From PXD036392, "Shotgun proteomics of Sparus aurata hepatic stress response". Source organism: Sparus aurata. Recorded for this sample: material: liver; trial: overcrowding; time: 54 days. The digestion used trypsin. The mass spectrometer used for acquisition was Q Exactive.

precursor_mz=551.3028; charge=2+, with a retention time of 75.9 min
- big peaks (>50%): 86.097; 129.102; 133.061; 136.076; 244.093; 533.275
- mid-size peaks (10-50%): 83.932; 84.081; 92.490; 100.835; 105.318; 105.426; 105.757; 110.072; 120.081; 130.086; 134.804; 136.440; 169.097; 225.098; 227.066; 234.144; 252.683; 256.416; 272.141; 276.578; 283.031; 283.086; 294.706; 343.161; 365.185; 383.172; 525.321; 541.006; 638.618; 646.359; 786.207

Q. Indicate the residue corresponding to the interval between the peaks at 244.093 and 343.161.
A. The gap amounts to 99.068; the matching residue is valine (V) at residue mass 99.068.

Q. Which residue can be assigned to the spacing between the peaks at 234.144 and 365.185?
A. Peak-to-peak difference 131.041; matches methionine (M), residue mass 131.040.

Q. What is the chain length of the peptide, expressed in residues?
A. 10 residues.

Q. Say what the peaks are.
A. 84.081 = imm K-NH3, 86.097 = imm L/I, 129.102 = y1-H2O, 130.086 = y1-NH3, 227.066 = b2-NH3, 234.144 = y2, 244.093 = b2, 343.161 = b3, 365.185 = y3, 533.275 = y5, 646.359 = y6

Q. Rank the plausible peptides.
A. DQVLLPAMSK
Estimated probability: 99%
Other contenders: nothing close

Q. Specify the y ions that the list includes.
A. y2, y3, y5 and y6.

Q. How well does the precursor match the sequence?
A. The m/z should be 551.3023 in theory, so the error is +1.0 ppm.

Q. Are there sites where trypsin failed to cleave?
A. No missed cleavages.

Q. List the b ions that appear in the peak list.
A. b2 and b3.